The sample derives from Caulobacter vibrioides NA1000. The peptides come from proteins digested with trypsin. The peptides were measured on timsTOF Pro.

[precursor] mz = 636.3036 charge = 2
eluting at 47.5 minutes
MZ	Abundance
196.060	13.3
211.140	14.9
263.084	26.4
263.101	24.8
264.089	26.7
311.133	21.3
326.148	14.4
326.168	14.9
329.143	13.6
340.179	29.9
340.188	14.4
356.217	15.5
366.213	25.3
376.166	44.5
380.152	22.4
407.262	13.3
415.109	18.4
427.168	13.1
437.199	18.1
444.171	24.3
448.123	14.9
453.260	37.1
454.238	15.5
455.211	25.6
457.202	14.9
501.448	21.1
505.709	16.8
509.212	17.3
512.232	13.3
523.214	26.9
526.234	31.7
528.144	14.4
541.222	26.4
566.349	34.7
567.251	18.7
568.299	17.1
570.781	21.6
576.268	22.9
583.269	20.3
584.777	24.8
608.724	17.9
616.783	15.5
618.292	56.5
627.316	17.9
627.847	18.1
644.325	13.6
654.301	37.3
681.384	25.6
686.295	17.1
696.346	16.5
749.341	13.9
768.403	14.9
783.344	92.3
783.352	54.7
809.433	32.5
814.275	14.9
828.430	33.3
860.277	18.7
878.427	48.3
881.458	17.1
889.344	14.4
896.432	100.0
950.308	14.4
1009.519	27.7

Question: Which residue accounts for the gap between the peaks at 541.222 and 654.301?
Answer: A residue mass of 113.084, that of leucine or isoleucine (L/I), matches the observed gap of 113.079.

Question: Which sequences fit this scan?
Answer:
  EAQDPIELLDE: 99%

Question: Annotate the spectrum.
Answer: y2 at 263.084 | y3 at 376.166 | y5 at 618.292 | y7 at 828.430 | b3 at 329.143 | b4 at 444.171 | b5 at 541.222 | b6 at 654.301 | b7 at 783.352 | b8 at 896.432 | b9 at 1009.519 | b3-18 at 311.133 | b5-18 at 523.214 | b8-18 at 878.427 | int. DPI at 326.168 | int. IEL at 356.217 | int. DPIE at 455.211 | int. PIELL at 566.349

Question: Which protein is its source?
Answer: Peptide chain release factor 3 (prfC, A0A0H3C769), residues 146 to 156.